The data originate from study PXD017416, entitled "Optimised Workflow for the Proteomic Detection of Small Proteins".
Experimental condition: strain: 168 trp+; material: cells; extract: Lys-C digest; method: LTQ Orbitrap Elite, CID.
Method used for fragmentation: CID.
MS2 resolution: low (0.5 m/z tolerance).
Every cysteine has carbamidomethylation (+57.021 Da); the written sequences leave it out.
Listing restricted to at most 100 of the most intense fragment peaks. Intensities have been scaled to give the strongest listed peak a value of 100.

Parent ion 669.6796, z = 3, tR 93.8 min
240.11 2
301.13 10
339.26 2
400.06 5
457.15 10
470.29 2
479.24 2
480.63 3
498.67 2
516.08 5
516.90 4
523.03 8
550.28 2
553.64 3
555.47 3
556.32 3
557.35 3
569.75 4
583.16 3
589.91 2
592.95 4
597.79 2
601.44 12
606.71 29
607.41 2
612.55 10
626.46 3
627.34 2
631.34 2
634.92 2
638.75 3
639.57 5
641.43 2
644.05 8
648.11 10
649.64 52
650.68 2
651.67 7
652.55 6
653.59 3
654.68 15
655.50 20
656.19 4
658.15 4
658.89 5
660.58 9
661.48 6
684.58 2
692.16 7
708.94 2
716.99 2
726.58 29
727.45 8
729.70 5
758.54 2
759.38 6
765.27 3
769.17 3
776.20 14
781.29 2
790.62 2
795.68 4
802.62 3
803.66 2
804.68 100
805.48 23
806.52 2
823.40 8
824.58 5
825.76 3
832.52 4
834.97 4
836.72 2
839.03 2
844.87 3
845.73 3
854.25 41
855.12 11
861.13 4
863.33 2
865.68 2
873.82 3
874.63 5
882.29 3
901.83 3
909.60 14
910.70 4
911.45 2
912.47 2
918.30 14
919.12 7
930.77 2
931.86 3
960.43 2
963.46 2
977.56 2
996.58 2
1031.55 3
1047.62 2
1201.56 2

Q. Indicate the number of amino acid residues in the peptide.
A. 18 residues in total.

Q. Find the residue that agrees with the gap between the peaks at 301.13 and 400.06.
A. Observed difference: 98.93. Matching residue: valine (V). Residue mass: 99.07.

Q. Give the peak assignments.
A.
301.13: b_2
400.06: b_3
457.15: b_4
550.28: y_5
556.32: b_5
601.44: y_11^2
612.55: y_17^3
726.58: y_13^2
776.20: y_14^2
804.68: y_15^2
823.40: y_7
854.25: y_16^2
918.30: y_17^2
960.43: y_8
1031.55: y_9
1047.62: b_10
1201.56: y_11

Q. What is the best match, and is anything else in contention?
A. [Carbamyl]-EQVGVIHGIAHCIAFANK
Match confidence: 0.90

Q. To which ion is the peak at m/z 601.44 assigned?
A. At m/z 601.44: y_11^2, corresponding to the last 11 residues (GIAHCIAFANK), charge 2+.

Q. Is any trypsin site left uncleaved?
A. None were missed.

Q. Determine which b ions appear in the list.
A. b2, b3, b4, b5 and b10.